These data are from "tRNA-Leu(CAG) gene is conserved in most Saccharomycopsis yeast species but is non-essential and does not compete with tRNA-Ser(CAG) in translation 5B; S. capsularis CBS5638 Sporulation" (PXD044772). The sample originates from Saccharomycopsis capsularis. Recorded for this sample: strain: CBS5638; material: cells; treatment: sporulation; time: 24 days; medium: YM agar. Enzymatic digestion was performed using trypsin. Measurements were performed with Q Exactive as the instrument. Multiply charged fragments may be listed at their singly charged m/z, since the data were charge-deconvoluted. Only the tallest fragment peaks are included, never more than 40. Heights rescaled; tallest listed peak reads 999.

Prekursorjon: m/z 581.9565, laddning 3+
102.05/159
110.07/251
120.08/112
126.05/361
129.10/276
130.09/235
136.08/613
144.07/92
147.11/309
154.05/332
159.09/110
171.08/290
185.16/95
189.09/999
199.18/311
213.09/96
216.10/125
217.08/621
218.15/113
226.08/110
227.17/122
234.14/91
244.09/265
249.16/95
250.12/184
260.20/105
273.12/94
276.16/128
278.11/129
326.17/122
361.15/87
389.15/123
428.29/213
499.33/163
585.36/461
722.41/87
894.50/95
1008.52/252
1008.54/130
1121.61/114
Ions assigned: y1 (147.11) | y2 (260.20) | y5 (585.36) | y6 (722.41) | y8 (894.50) | y9 (1008.54) | y10 (1121.61) | b2 (217.08) | y1-H2O (129.10) | y1-NH3 (130.09) | a2 (189.09) | int. LL-CO (199.18) | int. PD (213.09) | int. NT (216.10) | int. EN-H2O (226.08) | int. LL (227.17) | int. EN (244.09) | int. NY-CO (250.12) | int. NY (278.11) | int. PDL (326.17) | immonium E (102.05) | immonium H (110.07) | immonium Y (136.08)
Candidate: SEENYINTAHPDLLK
Conf.: confident
Other contenders: none in contention
Theoretical neutral mass: 1742.8475 Da | Bonds covered: 8 of 14 | Protein match: Vacuolar protein sorting-associated protein 1 (DASC09_013730, A0AAV5QIS5) | Neutral mass: 1742.848 Da | Order not shown by the fragments: S1-E2, E3-Y5, T8-A9, P11-L13